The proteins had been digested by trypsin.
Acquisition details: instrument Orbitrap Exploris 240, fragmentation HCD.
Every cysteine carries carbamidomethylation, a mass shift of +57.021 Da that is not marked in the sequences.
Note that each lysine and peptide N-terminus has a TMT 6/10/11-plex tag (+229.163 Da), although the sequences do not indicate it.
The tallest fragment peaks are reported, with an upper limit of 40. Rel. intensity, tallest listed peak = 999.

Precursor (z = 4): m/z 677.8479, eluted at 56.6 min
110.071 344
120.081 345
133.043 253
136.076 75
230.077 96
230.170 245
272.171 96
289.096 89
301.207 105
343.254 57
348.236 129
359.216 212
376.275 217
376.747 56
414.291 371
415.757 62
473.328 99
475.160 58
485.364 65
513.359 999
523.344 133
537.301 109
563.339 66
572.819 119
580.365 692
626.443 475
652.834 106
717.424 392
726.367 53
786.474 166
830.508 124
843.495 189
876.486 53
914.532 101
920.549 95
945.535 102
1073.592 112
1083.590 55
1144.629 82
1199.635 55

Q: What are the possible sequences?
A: AIVICGANDNFCAGADIHGFK
Reliability: confident, 99%

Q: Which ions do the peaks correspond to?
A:
376.275,y1
523.344,y2
580.365,y3
717.424,y4
359.216,y4(2+)
830.508,y5
415.757,y5(2+)
945.535,y6
1073.592,y8
537.301,y8(2+)
1144.629,y9
572.819,y9(2+)
652.834,y10(2+)
726.367,y11(2+)
301.207,b1
414.291,b2
513.359,b3
626.443,b4
786.474,b5
843.495,b6
914.532,b7
563.339,y3-NH3
485.364,a3
230.077,internal ND
289.096,internal CGA
110.071,imm(H)
120.081,imm(F)
133.043,imm(C(cam))
230.170,whole tag